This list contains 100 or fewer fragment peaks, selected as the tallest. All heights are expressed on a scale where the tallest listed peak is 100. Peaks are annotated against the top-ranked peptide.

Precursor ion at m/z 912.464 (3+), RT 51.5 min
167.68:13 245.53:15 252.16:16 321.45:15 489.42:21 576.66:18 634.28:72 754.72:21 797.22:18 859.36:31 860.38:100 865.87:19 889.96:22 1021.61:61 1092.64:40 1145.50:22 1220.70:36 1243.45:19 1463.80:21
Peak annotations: none
Putative peptide: none found
Neutral mass: 2734.370 Da

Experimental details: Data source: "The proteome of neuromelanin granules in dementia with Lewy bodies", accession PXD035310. The material is from Homo sapiens. The proteins underwent trypsin digestion. Run on Orbitrap Fusion Lumos, fragmented with HCD.